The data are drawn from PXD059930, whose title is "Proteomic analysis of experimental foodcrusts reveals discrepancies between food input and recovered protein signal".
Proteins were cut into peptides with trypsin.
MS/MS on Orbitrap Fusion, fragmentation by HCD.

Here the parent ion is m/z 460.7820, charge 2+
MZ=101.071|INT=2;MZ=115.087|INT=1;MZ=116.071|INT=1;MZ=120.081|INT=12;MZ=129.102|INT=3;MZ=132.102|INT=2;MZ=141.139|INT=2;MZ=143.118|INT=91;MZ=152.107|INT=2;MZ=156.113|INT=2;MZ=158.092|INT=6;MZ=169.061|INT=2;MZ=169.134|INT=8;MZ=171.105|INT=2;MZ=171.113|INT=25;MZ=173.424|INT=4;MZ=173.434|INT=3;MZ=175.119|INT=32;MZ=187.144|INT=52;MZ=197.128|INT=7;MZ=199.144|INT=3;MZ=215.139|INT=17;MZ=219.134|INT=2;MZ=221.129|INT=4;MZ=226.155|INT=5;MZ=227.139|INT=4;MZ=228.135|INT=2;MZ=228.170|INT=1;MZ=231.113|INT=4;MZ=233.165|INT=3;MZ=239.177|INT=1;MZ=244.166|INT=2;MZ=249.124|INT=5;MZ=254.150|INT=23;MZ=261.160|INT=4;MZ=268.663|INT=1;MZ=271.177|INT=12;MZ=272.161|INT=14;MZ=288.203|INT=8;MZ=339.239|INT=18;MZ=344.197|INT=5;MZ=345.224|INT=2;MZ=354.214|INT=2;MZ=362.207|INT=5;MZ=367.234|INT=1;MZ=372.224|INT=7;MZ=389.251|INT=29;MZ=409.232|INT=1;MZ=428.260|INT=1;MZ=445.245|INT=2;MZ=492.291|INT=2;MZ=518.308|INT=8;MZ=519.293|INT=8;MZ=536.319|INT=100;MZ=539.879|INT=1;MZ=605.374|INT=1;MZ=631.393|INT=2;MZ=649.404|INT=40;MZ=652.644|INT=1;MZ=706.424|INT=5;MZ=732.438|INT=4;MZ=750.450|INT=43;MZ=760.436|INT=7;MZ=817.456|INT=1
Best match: GLTLFTLR
Conf.: confident, 99%
Other candidates: n/a
PTMs: none
Formula: C43H73N11O11
Bonds covered: 6 of 7
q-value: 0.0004
Neutral mass: 919.549 Da
Residues the ladder does not order: G1-L2
Marked peaks:
mz,ion
536.319,y4+
143.118,a2+
187.144,internal LT-CO
750.450,y6+
649.404,y5+
175.119,y1+
389.251,y3+
171.113,b2+
254.150,b3-H2O+
215.139,internal LT
272.161,b3+
271.177,y2-NH3+
120.081,imm. F
518.308,y4-H2O+
288.203,y2+
519.293,y4-NH3+
197.128,internal LT-H2O
372.224,y3-NH3+
158.092,y1-NH3+
344.197,internal TLF-H2O
249.124,internal FT
362.207,internal TLF
732.438,y6-H2O+
231.113,internal FT-H2O
221.129,internal FT-CO
261.160,internal LF
233.165,internal LF-CO
631.393,y5-H2O+
244.166,a3+
367.234,b4-H2O+
268.663,y4++